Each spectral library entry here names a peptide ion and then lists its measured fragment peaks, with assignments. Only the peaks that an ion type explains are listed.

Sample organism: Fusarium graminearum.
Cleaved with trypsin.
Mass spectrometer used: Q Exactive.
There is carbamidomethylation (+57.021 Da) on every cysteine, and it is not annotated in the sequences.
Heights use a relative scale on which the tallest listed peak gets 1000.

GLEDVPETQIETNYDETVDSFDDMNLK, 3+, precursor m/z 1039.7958
- m/z: 216.098 Int.: 49 (internal-TN)
- m/z: 217.082 Int.: 41 (internal-ED-CO)
- m/z: 227.067 Int.: 59 (internal-ED-H2O)
- m/z: 227.103 Int.: 122 (internal-PE)
- m/z: 230.114 Int.: 82 (internal-TQ)
- m/z: 245.077 Int.: 167 (internal-ED)
- m/z: 260.197 Int.: 101 (y2)
- m/z: 300.155 Int.: 167 (b3)
- m/z: 310.140 Int.: 73 (internal-PET-H2O)
- m/z: 328.150 Int.: 129 (internal-PET)
- m/z: 357.214 Int.: 118 (y3-NH3)
- m/z: 358.162 Int.: 103 (internal-LED)
- m/z: 374.243 Int.: 205 (y3)
- m/z: 378.132 Int.: 69 (internal-FDD)
- m/z: 415.183 Int.: 515 (b4)
- m/z: 456.211 Int.: 312 (internal-PETQ)
- m/z: 486.259 Int.: 348 (a5)
- m/z: 496.240 Int.: 88 (b5-H2O)
- m/z: 505.282 Int.: 185 (y4)
- m/z: 514.251 Int.: 458 (b5)
- m/z: 569.294 Int.: 385 (internal-PETQI)
- m/z: 620.311 Int.: 278 (y5)
- m/z: 698.336 Int.: 243 (internal-PETQIE)
- m/z: 735.338 Int.: 237 (y6)
- m/z: 882.402 Int.: 231 (y7)
- m/z: 969.438 Int.: 541 (b9)
- m/z: 1064.542 Int.: 62 (b10-H2O)
- m/z: 1066.466 Int.: 88 (y9-H2O)
- m/z: 1067.445 Int.: 93 (y9-NH3)
- m/z: 1082.538 Int.: 88 (b10)
- m/z: 1084.465 Int.: 1000 (y9)
- m/z: 1166.491 Int.: 58 (y10-NH3)
- m/z: 1183.529 Int.: 288 (y10)
- m/z: 1211.597 Int.: 69 (b11)
- m/z: 1284.585 Int.: 246 (y11)
- m/z: 1294.065 Int.: 71 (y22-NH3++)
- m/z: 1395.616 Int.: 74 (y12-H2O)
- m/z: 1413.615 Int.: 90 (y12)
- m/z: 1528.645 Int.: 225 (y13)
- m/z: 1691.697 Int.: 119 (y14)
- m/z: 1805.737 Int.: 66 (y15)
- m/z: 1806.740 Int.: 90 (y15 isotope)
Confidence in the match: 99%

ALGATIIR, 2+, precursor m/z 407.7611
- m/z: 74.061 Int.: 10 (T immonium)
- m/z: 86.097 Int.: 799 (L/I immonium)
- m/z: 101.072 Int.: 14 (internal-GA-CO)
- m/z: 129.066 Int.: 20 (internal-GA)
- m/z: 143.118 Int.: 10 (internal-LG-CO)
- m/z: 157.134 Int.: 1000 (a2)
- m/z: 158.093 Int.: 11 (y1-NH3)
- m/z: 171.113 Int.: 120 (internal-LG)
- m/z: 175.119 Int.: 116 (y1)
- m/z: 185.129 Int.: 225 (b2)
- m/z: 212.104 Int.: 16 (internal-GAT-H2O)
- m/z: 230.115 Int.: 47 (internal-GAT)
- m/z: 242.150 Int.: 119 (b3)
- m/z: 271.178 Int.: 50 (y2-NH3)
- m/z: 288.204 Int.: 43 (y2)
- m/z: 306.696 Int.: 16 (y6-H2O++)
- m/z: 343.198 Int.: 33 (internal-LGAT)
- m/z: 384.261 Int.: 12 (y3-NH3)
- m/z: 401.288 Int.: 51 (y3)
- m/z: 502.336 Int.: 114 (y4)
- m/z: 573.373 Int.: 53 (y5)
- m/z: 612.384 Int.: 31 (y6-H2O)
- m/z: 613.371 Int.: 10 (y6-NH3)
- m/z: 630.395 Int.: 562 (y6)
Confidence in the match: 99%

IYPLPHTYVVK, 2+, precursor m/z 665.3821
- m/z: 110.072 Int.: 39 (H immonium)
- m/z: 129.103 Int.: 184 (y1-H2O)
- m/z: 130.087 Int.: 89 (y1-NH3)
- m/z: 136.076 Int.: 1000 (Y immonium)
- m/z: 147.113 Int.: 166 (y1)
- m/z: 183.150 Int.: 419 (internal-PL-CO)
- m/z: 207.124 Int.: 25 (internal-PH-CO)
- m/z: 211.145 Int.: 207 (internal-PL)
- m/z: 233.129 Int.: 35 (internal-YP-CO)
- m/z: 235.120 Int.: 116 (internal-PH)
- m/z: 246.182 Int.: 48 (y2)
- m/z: 249.160 Int.: 456 (a2)
- m/z: 261.125 Int.: 33 (internal-YP)
- m/z: 277.155 Int.: 176 (b2)
- m/z: 336.171 Int.: 24 (internal-PHT)
- m/z: 373.715 Int.: 64 (y6++)
- m/z: 374.209 Int.: 47 (b3)
- m/z: 413.238 Int.: 64 (y7-H2O++)
- m/z: 422.241 Int.: 380 (y7++)
- m/z: 478.783 Int.: 29 (y8++)
- m/z: 499.232 Int.: 41 (internal-PHTY)
- m/z: 508.315 Int.: 42 (y4)
- m/z: 527.306 Int.: 73 (y9++)
- m/z: 546.310 Int.: 33 (internal-PLPHT)
- m/z: 598.300 Int.: 122 (internal-PHTYV)
- m/z: 608.846 Int.: 33 (y10++)
- m/z: 609.364 Int.: 107 (y5)
- m/z: 746.420 Int.: 65 (y6)
- m/z: 825.461 Int.: 53 (y7-H2O)
- m/z: 843.475 Int.: 611 (y7)
- m/z: 956.551 Int.: 46 (y8)
- m/z: 1053.614 Int.: 255 (y9)
Confidence in the match: 99%